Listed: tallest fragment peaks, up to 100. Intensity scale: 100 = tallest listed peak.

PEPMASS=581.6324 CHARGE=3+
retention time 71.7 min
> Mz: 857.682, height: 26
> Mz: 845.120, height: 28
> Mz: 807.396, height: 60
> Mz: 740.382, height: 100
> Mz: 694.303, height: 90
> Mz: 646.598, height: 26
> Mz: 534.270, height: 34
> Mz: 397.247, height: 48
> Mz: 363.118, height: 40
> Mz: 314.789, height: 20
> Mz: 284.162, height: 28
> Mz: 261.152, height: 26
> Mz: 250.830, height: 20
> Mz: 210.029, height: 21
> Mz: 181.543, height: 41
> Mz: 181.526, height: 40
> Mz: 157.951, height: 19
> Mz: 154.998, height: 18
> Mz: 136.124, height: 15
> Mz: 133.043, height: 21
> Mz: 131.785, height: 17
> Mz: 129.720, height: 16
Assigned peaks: y2 261.152, y5 534.270, y6 694.303, y7 807.396, b3 284.162, b4 397.247, b7 740.382, int C(cam)AM 363.118, immonium C(cam) 133.043
Putative peptide: SPVLLDDPVLC(cam)AMANK (confidence 0.90)
Error: +0.6 ppm
Bond coverage: 7 of 15
Measured neutral mass: 1741.875 Da
Order not fixed by the main ion series: S1-V3, L5-D7, P8-V9, A12-A14, N15-K16

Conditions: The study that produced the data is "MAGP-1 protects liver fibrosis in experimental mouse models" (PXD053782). Derived from Mus musculus. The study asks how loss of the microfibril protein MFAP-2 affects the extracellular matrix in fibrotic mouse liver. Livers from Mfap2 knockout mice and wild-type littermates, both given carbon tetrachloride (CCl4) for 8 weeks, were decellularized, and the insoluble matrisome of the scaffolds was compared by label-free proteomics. Digestion protease: trypsin. Instrument: LTQ Orbitrap Elite, HCD.